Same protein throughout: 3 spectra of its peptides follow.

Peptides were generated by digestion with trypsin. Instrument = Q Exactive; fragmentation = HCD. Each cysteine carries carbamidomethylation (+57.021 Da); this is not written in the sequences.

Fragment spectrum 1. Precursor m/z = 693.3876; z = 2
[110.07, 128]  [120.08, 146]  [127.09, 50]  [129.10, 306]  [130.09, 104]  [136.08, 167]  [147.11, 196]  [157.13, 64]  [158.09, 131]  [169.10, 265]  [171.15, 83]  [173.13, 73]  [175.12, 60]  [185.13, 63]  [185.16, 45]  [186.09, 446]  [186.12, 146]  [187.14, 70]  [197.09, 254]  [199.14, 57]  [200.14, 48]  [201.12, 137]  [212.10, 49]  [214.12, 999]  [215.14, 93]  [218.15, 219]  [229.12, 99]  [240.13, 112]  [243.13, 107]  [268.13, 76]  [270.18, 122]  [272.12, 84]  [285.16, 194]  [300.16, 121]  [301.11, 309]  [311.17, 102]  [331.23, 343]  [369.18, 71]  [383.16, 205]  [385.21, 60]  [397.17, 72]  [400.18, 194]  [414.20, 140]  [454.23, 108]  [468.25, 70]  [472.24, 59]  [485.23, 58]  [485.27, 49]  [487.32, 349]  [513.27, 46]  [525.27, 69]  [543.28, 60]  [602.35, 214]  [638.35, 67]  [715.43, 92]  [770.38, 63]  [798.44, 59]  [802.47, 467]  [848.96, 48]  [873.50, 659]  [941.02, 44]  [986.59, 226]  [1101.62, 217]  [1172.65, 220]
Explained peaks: {"y1 +K": 147.11, "y2 +A": 218.15, "y3 +L": 331.23, "y5 +GV": 487.32, "y6 +D": 602.35, "y7 +I": 715.43, "y8 +S": 802.47, "y9 +A": 873.50, "y10 +L": 986.59, "y11 +D": 1101.62, "y12 +A": 1172.65, "b2 +VN": 214.12, "b3 +A": 285.16, "b4 +D": 400.18, "b5 +L": 513.27, "y1-H2O": 129.10, "y1-NH3": 130.09, "y2-H2O": 200.14, "y2-NH3": 201.12, "b2-NH3": 197.09, "b3-NH3": 268.13, "b4-NH3": 383.16, "a2": 186.12, "a5": 485.27, "internal LA-CO": 157.13, "internal NA-CO": 158.09, "internal LA": 185.13, "internal NA": 186.09, "internal DL": 229.12, "internal GVL": 270.18, "internal DGV": 272.12, "internal ADL": 300.16, "internal NAD": 301.11, "internal IDGV": 385.21, "internal NADL": 414.20}
Assignment: VNADLASIDGVLAK
Confidence: very strong, 99%

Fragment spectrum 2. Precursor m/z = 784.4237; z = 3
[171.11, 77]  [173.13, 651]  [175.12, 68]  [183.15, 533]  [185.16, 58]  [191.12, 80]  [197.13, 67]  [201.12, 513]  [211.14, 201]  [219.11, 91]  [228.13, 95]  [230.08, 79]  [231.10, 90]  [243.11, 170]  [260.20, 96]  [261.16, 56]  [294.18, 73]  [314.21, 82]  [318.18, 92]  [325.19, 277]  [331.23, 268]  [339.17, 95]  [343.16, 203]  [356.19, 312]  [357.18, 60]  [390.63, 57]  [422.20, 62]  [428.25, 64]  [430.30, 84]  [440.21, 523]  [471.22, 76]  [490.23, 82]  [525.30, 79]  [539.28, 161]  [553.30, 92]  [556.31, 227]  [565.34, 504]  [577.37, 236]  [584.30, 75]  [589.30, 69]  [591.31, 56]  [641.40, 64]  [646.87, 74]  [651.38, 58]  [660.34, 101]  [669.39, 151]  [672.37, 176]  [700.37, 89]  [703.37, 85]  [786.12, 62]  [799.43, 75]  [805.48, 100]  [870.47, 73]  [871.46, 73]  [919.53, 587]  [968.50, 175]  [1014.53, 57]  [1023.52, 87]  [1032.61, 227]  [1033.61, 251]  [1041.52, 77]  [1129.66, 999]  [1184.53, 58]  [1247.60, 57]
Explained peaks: {"y2 +LK": 260.20, "y3 +A": 331.23, "y4 +V": 430.30, "y5 +F": 577.37, "y7 +DI": 805.48, "y8 +N": 919.53, "y9 +I": 1032.61, "y10 +P": 1129.66, "y10²⁺": 565.34, "y11²⁺ +Y": 646.87, "b2 +TV": 201.12, "b3 +L": 314.21, "b4 +N": 428.25, "b5 +Q": 556.31, "b6 +I": 669.39, "b5-NH3": 539.28, "b6-H2O": 651.38, "b10-H2O": 1041.52, "a2": 173.13, "a6": 641.40, "internal VA": 171.11, "internal PI-CO": 183.15, "internal PI": 211.14, "internal LN": 228.13, "internal ND": 230.08, "internal NQ": 243.11, "internal IF": 261.16, "internal FVA": 318.18, "internal PIN": 325.19, "internal IND": 343.16, "internal LNQ": 356.19, "internal QID": 357.18, "internal PIND": 440.21, "internal NQID": 471.22, "internal NDIF": 490.23, "internal PINDI": 553.30, "internal PINDIF": 700.37, "y9+i": 1033.61}
Assignment: TVLNQIDSTSYPINDIFVALK
Confidence: very strong, 99%

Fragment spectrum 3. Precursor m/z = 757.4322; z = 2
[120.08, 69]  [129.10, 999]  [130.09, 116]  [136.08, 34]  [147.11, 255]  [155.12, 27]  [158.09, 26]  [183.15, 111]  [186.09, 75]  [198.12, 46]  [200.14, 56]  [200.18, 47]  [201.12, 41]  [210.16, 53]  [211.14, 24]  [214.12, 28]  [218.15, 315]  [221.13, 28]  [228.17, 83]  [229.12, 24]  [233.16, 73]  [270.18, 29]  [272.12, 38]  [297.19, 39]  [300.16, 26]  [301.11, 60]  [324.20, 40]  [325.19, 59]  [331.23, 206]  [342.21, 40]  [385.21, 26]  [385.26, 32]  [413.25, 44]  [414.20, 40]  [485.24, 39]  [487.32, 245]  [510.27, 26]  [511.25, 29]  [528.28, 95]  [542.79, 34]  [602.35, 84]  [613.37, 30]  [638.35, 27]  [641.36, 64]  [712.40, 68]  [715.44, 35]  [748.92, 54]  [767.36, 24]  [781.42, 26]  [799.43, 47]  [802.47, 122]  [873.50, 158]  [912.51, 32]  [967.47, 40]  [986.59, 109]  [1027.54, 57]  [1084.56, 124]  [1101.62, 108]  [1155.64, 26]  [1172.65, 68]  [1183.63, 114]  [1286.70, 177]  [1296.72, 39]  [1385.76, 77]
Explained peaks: {"y1 +K": 147.11, "y2 +A": 218.15, "y3 +L": 331.23, "y5 +GV": 487.32, "y6 +D": 602.35, "y7 +I": 715.44, "y8 +S": 802.47, "y9 +A": 873.50, "y10 +L": 986.59, "y11 +D": 1101.62, "y12 +A": 1172.65, "y13 +N": 1286.70, "y14 +V": 1385.76, "b2 +KV": 228.17, "b3 +N": 342.21, "b4 +A": 413.25, "b5 +D": 528.28, "b6 +L": 641.36, "b7 +A": 712.40, "b8 +S": 799.43, "b9 +I": 912.51, "b10 +D": 1027.54, "b11 +G": 1084.56, "b11²⁺": 542.79, "b12 +V": 1183.63, "b13 +L": 1296.72, "y1-H2O": 129.10, "y1-NH3": 130.09, "y2-H2O": 200.14, "y2-NH3": 201.12, "b2-H2O": 210.16, "b2-NH3": 211.14, "b3-H2O": 324.20, "b3-NH3": 325.19, "b5-H2O": 510.27, "b5-NH3": 511.25, "b8-H2O": 781.42, "a2": 200.18, "a4": 385.26, "a6": 613.37, "a12": 1155.64, "prec-NH3²⁺": 748.92, "internal NA-CO": 158.09, "internal NA": 186.09, "internal VN": 214.12, "internal DL": 229.12, "internal GVL": 270.18, "internal DGV": 272.12, "internal ADL": 300.16, "internal NAD": 301.11, "internal IDGV": 385.21, "internal NADL": 414.20}
Assignment: KVNADLASIDGVLAK
Confidence: very strong, 99%

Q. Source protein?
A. Fimbrial assembly family protein (Cthe_1102, A3DEF5, Acetivibrio thermocellus).

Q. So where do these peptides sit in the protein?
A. KVNADLASIDGVLAK (76-90), VNADLASIDGVLAK (77-90), TVLNQIDSTSYPINDIFVALK (93-113).

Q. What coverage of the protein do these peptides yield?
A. The peptides include 36 of the 183 residues of the protein (20%).